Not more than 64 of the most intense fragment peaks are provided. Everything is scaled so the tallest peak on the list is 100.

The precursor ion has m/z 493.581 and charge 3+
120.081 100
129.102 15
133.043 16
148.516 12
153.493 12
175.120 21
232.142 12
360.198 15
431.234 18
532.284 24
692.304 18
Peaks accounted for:
m/z 175.12: y1
m/z 360.20: y3
m/z 431.23: y4
m/z 532.28: y5
m/z 692.30: y6
m/z 120.08: imm. F
m/z 133.04: imm. C(cam)
Ranked matches:
#1 FRNIGQAC[+57.0215]TAANR 90%
Modified residues: carbamidomethylation on C8 | Monoisotopic mass: 1477.7208 Da | Matched intensity: 81% | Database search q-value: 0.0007 | Observed mass: 1477.721 Da | Order not fixed by the main ion series: F1-A7, A11-N12

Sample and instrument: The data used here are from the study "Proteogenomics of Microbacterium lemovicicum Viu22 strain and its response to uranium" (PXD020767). Sample source (organism): Microbacterium sp. LEw-1055. Shotgun proteomics of the bacterium Microbacterium lemovicicum Viu22 exposed to 10 µM uranyl nitrate versus an untreated control, sampled at 30 min, 4 h and 24 h. Proteins were identified against a database derived from the strain's complete genome. Proteins separated by SDS-PAGE, bands sliced and digested with trypsin; peptides analysed by nanoLC-MS/MS on a Q Exactive HF with a 180-min gradient. Experimental condition: strain: Viu22. Peptides were generated by digestion with trypsin. Instrument: Q Exactive HF.